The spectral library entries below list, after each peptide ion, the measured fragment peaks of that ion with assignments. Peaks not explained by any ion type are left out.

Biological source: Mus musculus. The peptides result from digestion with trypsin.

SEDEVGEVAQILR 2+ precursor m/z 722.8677
101.071 67 immonium Q
102.055 53 immonium E
143.118 135 VA-CO internal
171.113 74 VA internal
175.119 149 y(1)
189.087 155 a(2)
201.123 48 EV-CO internal
217.082 252 b(2)
227.065 28 ED-H2O internal
229.117 37 EV internal
245.077 248 ED internal
288.203 62 y(2)
314.100 35 b(3)-H2O
332.108 240 b(3)
344.145 90 DEV internal
401.288 56 y(3)
433.156 63 a(4)
443.139 66 b(4)-H2O
461.151 197 b(4)
529.346 70 y(4)
532.227 39 a(5)
542.208 34 b(5)-H2O
560.218 32 b(5)
600.383 208 y(5)
699.452 221 y(6)
828.495 133 y(7)
885.514 999 y(8)
984.583 288 y(9)
1228.656 123 y(11)
Conf.: 99%

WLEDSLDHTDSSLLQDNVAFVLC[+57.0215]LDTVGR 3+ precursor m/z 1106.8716
101.071 76 immonium Q
120.081 102 immonium F
159.092 289 immonium W
175.119 98 y(1)
214.119 62 NV internal
219.113 59 AF internal
230.077 85 DN internal
232.140 285 y(2)
242.150 114 LQ internal
244.093 103 QD internal
272.176 265 a(2)
300.171 157 b(2)
318.181 63 VAF internal
329.145 94 DNV internal
331.207 63 y(3)
357.177 92 LQD internal
358.134 126 QDN internal
429.212 86 b(3)
432.257 315 y(4)
457.204 78 QDNV internal
471.220 77 LQDN internal
547.284 251 y(5)
660.368 217 y(6)
684.789 54 b(12)-H2O^2
750.337 52 b(13)^2
820.398 609 y(7)
919.907 55 b(16)-NH3^2
928.422 70 b(16)^2
928.919 89 b(16)^2 13C
933.482 880 y(8)
1026.465 94 b(18)-NH3^2
1032.551 530 y(9)
1034.970 125 b(18)^2
1035.476 230 b(18)^2 13C
1179.619 662 y(10)
1212.518 57 b(10)
1250.656 999 y(11)
1349.727 88 y(12)
1368.575 64 b(12)-H2O
1386.588 55 b(12)
1387.588 68 b(12) 13C
1463.766 72 y(13)
1481.655 97 b(13)-H2O
1482.656 100 b(13)-H2O 13C
1499.662 117 b(13)
1500.666 136 b(13) 13C
1578.806 74 y(14)
1612.749 139 b(14)
1613.751 178 b(14) 13C
Conf.: 99%

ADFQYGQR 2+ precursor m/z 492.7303
101.071 131 immonium Q
120.081 999 immonium F
136.076 336 immonium Y
158.092 70 y(1)-NH3
159.076 127 a(2)
175.119 356 y(1)
187.071 94 b(2)
276.134 164 FQ internal
303.176 41 y(2)
334.139 55 b(3)
343.171 61 y(3)-NH3
360.199 230 y(3)
506.233 42 y(4)-NH3
523.261 724 y(4)
634.293 245 y(5)-NH3
651.320 319 y(5)
798.391 252 y(6)
913.408 71 y(7)
Conf.: 99%